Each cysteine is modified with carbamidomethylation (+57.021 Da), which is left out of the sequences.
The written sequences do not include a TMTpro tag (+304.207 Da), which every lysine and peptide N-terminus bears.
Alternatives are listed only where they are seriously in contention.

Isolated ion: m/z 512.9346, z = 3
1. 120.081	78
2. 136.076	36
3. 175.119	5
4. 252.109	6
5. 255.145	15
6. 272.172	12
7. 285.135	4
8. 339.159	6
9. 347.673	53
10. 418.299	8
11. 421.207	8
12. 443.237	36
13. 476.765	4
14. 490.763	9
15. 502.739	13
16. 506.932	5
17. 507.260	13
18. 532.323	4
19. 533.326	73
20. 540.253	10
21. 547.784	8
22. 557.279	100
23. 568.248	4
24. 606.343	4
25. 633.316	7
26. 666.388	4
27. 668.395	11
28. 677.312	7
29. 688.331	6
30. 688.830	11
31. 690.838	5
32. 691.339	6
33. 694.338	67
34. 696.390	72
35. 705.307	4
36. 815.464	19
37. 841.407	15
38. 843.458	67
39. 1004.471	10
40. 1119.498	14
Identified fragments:
175.119 y1 +R
272.172 y2 +P
443.237 y4 +GN
557.279 y5 +N
694.338 y6 +H
347.673 y6^2+
841.407 y7 +F
421.207 y7^2+
1004.471 y8 +Y
502.739 y8^2+
1119.498 y9 +D
418.299 b1 +L
533.326 b2 +D
696.390 b3 +Y
843.458 b4 +F
490.763 b5^2+ +H
547.784 b6^2+ +N
633.316 b8^2+ +GN
255.145 y2-NH3
540.253 y5-NH3
677.312 y6-NH3
339.159 y6-NH3^2+
668.395 a3
815.464 a4
506.932 prec-H2O^3+
507.260 prec-NH3^3+
252.109 internal-HN
285.135 internal-FH
120.081 imm. F
136.076 imm. Y
Potential peptides:
1. LDYFHNGNPR | confident, 99%
Mods: only the fixed ones
Precursor error: +0.9 ppm
Matched intensity: 94%
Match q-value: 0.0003
Observed mass: 1535.782 Da
Order not fixed by the main ion series: G7-N8

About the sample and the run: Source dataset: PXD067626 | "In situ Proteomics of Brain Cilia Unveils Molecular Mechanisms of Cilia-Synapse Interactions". Organism of origin: Mus musculus. The proteins were cleaved with trypsin. The data were collected using HCD fragmentation.